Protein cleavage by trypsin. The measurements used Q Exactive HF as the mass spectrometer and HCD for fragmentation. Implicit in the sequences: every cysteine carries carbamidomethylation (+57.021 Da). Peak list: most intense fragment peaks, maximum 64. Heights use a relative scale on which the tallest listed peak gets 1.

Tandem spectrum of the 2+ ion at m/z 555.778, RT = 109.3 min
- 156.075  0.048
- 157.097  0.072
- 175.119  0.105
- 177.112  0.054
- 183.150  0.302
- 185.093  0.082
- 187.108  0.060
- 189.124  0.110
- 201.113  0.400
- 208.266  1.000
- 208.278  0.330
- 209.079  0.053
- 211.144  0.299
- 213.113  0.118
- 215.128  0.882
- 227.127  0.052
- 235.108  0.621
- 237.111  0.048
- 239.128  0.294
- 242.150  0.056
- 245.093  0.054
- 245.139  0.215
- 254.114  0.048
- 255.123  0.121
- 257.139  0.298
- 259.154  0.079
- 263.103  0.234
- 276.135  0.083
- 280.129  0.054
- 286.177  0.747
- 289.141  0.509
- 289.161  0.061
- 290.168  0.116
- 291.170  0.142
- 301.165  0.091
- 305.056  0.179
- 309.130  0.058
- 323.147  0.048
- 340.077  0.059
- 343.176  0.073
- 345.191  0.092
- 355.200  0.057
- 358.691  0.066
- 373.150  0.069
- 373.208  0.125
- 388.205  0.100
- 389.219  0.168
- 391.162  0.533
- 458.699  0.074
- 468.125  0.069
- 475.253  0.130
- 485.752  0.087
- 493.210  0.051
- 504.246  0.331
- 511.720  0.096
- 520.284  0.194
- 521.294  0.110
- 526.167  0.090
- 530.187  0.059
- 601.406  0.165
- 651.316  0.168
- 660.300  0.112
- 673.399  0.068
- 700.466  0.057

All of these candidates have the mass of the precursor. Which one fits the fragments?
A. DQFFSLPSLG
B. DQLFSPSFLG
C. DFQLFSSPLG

C; DFQLFSSPLG. b and y ions with a match: 3 for A, 3 for B and 7 for C.

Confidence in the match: 99%
Peak labels: y2 = 189.124; a2 = 235.108; b2-H2O = 245.093; b2 = 263.103; y3 = 286.177; y4-H2O = 355.200; b3-H2O = 373.150; y4 = 373.208; internal FQL = 389.219; b3 = 391.162; b4 = 504.246; b5 = 651.316